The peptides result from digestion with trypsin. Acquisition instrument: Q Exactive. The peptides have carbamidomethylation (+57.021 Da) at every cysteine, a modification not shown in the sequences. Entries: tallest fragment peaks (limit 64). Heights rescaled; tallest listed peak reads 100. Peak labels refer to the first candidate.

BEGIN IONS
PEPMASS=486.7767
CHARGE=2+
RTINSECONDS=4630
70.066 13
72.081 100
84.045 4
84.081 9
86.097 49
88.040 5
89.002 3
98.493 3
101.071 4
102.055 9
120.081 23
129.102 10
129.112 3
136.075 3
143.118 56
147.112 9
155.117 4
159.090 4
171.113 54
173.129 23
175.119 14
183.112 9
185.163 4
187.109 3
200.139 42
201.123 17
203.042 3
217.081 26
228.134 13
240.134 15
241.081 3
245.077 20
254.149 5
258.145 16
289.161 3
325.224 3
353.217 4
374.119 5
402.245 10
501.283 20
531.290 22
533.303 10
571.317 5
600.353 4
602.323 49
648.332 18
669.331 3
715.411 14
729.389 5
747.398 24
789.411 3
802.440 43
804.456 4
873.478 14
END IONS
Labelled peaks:
imm. V: 72.081
imm. E-H2O: 84.045
imm. L/I: 86.097
imm. E: 102.055
imm. R: 129.112
a2: 143.118
b2: 171.113
int SL-CO: 173.129
y1: 175.119
int SL-H2O: 183.112
int LN-CO: 200.139
int SL: 201.123
int LN: 228.134
b3-H2O: 240.134
b3: 258.145
y2: 289.161
b4-H2O: 353.217
y3: 402.245
y4: 531.290
y5: 602.323
y6: 715.411
y7: 802.440
y8: 873.478
Possible sequences: {"VASLAELNR": "99%"}
PTMs: none
Molecular formula: C41H73N13O14
Calculated monoisotopic mass: 971.5400 Da
Bonds covered: 8 of 8
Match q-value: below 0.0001
From protein: Transketolase (TKT2, B8BTR4)
Position in protein: 451-459